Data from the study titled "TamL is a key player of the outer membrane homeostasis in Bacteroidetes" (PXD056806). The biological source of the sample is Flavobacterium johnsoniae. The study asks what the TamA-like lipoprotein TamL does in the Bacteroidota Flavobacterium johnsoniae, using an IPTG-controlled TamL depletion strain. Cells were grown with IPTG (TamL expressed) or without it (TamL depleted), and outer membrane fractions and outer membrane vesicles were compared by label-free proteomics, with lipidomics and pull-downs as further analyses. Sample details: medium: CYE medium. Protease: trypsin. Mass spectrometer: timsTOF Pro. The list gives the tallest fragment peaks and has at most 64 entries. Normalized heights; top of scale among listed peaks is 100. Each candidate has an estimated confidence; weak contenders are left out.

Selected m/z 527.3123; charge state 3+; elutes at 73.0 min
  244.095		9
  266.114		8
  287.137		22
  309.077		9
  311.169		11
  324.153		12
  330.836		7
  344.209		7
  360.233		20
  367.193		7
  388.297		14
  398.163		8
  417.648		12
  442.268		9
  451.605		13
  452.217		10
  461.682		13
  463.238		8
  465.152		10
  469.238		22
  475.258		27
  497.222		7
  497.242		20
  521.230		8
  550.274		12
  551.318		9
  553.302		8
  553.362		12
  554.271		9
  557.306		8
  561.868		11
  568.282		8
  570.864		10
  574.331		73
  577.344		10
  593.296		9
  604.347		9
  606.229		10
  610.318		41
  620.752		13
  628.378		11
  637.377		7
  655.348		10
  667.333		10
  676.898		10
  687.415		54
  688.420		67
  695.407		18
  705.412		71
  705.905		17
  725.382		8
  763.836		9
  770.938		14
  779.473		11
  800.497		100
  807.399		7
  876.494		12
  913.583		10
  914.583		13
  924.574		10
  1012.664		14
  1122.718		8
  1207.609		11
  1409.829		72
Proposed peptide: GLGPDQVLILVN(+0.98)GKR
Estimated confidence: 99%
Also possible: none found
Elemental formula: C70H122N20O21
Calculated monoisotopic mass: 1578.9093 Da
Precursor error: +3.6 ppm
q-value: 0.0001
Neutral mass: 1578.915 Da
Residues the ladder does not order: G1-L2, G13-R15
Annotation: y7 at 800.497; y5 at 574.331; y13 at 1409.829; y13²⁺ at 705.412; y6 at 687.415; y4 at 475.258; y3 at 360.233; y9 at 1012.664; y12³⁺ at 451.605; b9-NH3 at 876.494; y11²⁺ at 628.378; y12²⁺ at 676.898; y8 at 913.583; b7 at 667.333; y10²⁺ at 570.864; int(DQ) at 244.095; y5-NH3 at 557.306; b6 at 568.282; int(PDQVL) at 553.302; y6²⁺ at 344.209